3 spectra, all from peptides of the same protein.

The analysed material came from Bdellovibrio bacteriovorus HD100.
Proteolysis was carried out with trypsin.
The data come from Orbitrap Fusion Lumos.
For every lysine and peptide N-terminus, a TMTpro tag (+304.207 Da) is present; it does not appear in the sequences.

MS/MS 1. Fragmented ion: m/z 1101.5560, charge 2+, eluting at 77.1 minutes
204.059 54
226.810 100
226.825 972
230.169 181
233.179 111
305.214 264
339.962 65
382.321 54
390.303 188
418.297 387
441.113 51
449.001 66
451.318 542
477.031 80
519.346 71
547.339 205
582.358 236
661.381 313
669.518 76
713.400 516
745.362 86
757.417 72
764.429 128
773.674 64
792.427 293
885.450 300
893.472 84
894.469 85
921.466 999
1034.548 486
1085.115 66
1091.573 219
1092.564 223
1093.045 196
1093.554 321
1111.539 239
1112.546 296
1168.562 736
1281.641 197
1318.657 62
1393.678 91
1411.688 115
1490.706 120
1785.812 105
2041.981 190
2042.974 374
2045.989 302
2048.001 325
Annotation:
- 451.32: y1 +K
- 582.36: y2 +M
- 713.40: y3 +M
- 885.45: y5 +GD
- 1111.54: y7 +PE
- 1168.56: y8 +G
- 1281.64: y9 +I
- 418.30: b1 +L
- 547.34: b2 +E
- 661.38: b3 +N
- 792.43: b4 +M
- 921.47: b5 +E
- 1034.55: b6 +I
- 1091.57: b7 +G
- 390.30: a1
- 519.35: a2
- 764.43: a4
- 893.47: a5
- 1093.05: p-NH3^2
- 305.21: whole tag
- 894.47: a5 13C
- 1093.55: p-NH3^2 13C
- 1112.55: y7 13C
Peptide call: LENMEIGPEGDMMK (confidence 99%)

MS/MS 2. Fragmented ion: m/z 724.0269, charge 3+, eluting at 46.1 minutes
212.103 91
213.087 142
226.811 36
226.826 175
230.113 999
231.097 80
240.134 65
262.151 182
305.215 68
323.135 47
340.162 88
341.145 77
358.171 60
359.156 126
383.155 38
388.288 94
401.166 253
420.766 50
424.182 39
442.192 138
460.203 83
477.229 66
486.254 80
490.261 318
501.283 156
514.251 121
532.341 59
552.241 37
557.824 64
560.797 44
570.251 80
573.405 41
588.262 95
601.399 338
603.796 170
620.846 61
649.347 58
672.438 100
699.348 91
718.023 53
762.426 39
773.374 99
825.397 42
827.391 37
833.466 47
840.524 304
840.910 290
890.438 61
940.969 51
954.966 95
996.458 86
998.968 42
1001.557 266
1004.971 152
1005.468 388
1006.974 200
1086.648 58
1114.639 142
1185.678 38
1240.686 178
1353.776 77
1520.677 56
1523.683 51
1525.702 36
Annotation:
- 262.15: y2 +SR
- 490.26: y4 +VE
- 773.37: y7 +PAD
- 603.80: y10^2 +RYN
- 825.40: y14^2
- 649.35: b3 +SEQ
- 762.43: b4 +L
- 560.80: b7^2 +SDR
- 699.35: b9^2 +YN
- 840.91: b12^2 +PAD
- 890.44: b13^2 +V
- 954.97: b14^2 +E
- 588.26: y5-NH3
- 718.02: p-H2O^3
- 305.22: whole tag
Peptide call: SEQLSDRYNPADVESR (confidence 99%)

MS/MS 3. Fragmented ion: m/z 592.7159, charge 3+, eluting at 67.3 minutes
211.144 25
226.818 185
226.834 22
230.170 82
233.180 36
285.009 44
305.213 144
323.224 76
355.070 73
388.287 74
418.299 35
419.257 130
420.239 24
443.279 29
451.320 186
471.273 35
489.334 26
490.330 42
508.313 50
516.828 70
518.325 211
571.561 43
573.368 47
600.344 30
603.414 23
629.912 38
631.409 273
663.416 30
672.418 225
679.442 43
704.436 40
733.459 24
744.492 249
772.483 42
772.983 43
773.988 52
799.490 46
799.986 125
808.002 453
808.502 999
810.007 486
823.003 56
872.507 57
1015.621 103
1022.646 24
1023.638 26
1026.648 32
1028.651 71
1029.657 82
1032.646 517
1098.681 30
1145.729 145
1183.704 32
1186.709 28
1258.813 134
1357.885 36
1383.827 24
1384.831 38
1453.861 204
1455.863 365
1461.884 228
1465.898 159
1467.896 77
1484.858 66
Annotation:
- 451.32: y1 +K
- 1032.65: y6
- 516.83: y6^2
- 1145.73: y7 +L
- 573.37: y7^2
- 1258.81: y8 +L
- 629.91: y8^2
- 1357.89: y9 +V
- 679.44: y9^2
- 419.26: b1 +N
- 518.33: b2 +V
- 631.41: b3 +L
- 744.49: b4 +L
- 663.42: b9^2
- 704.44: y3-NH3
- 1015.62: y6-NH3
- 508.31: y6-NH3^2
- 490.33: a2
- 603.41: a3
- 305.21: whole tag
Peptide call: NVLLPLTNRK (confidence 99%)

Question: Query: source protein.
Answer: Valine--tRNA ligase (valS, Q6MQK8).

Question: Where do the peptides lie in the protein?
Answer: SEQLSDRYNPADVESR (4-19), NVLLPLTNRK (248-257), LENMEIGPEGDMMK (792-805).

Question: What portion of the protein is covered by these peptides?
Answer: 4%, that is 40 of 894 residues.